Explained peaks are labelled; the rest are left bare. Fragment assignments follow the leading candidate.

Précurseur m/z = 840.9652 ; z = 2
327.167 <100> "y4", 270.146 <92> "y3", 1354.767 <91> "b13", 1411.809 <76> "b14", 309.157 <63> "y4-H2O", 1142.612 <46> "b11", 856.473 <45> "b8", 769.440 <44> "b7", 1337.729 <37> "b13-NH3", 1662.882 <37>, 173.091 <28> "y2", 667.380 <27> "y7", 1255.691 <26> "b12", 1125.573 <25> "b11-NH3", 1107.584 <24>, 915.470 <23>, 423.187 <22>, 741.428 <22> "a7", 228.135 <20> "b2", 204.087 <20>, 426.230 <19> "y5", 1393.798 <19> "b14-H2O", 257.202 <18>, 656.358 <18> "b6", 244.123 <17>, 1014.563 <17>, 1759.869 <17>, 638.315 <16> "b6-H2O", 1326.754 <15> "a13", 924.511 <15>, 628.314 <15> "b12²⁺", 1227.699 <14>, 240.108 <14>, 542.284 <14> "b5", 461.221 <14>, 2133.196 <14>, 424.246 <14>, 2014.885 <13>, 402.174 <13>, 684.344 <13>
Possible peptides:
1. INADKNISSAQIVGPGP (secure)
Molecular formula: C72H121N21O25; Precursor error: +18.8 ppm; Bond coverage: 11 of 16; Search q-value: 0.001; Neutral mass: 1679.916 Da; Residues whose order the peaks leave open: I1-N2, A3-K5, S9-A10, G16-P17

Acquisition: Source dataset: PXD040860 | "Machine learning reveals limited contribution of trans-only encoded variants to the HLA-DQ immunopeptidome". This one is from Homo sapiens. Conditions of this sample: run type: fraction series; strain: IHW09075; material: HLA-homozygous B lymphoblastoid cells; medium: RPMI with 15% fetal bovine serum and sodium pyruvate; extract: HLA-DQ-bound peptides (SPVL3 antibody affinity eluate); fraction: RP-HPLC fraction 19. No protease digestion was performed before the peptides were measured. The mass spectrometer was TripleTOF 5600.